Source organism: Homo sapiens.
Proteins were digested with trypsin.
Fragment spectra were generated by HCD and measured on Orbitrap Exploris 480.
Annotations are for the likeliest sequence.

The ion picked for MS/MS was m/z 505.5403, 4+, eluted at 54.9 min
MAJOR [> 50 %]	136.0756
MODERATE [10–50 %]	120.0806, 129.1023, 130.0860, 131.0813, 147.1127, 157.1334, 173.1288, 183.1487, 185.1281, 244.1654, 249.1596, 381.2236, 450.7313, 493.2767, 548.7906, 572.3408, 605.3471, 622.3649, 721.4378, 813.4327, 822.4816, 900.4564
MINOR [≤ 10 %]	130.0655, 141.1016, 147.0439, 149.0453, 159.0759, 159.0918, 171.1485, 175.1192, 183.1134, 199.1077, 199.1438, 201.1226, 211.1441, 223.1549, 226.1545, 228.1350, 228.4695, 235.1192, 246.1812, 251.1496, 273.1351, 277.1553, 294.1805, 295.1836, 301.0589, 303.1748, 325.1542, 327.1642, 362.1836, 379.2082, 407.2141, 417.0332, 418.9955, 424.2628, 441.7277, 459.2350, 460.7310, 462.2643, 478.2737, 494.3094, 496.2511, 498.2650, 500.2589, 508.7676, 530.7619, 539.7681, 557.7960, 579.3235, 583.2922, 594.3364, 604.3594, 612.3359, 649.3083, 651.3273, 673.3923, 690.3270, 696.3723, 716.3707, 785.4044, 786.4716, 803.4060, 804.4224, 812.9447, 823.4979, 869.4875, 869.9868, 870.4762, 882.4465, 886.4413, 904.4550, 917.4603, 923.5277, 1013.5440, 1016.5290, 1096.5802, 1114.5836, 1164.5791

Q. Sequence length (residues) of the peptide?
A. Number of residues: 18.

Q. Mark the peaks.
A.
  147.1127 y_1 +K
  244.1654 y_2 +P
  381.2236 y_3 +H
  494.3094 y_4 +L
  622.3649 y_5 +Q
  721.4378 y_6 +V
  822.4816 y_7 +T
  812.9447 y_14^2+
  869.4875 y_15^2+ +L
  612.3359 y_16^3+ +P
  185.1281 b_2 +LA
  129.1023 y_1-H2O
  130.0860 y_1-NH3
  226.1545 y_2-H2O
  605.3471 y_5-NH3
  303.1748 y_5-NH3^2+
  804.4224 y_14-NH3^2+
  157.1334 a_2
  379.2082 QLH internal
  424.2628 PLGR internal
  478.2737 VQLH internal
  136.0756 Y immonium
  869.9868 y_15^2+ isotope

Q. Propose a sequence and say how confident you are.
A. LAPLGRPYESLTVQLHPK [near certain]
Probable second peptide in the scan: YLSAPEREHLASMIHLTPTQVK [z=5] - y_2 246.1812, b_2 277.1553, y_5 572.3408, y_6 673.3923, y_7 786.4716, y_8 923.5277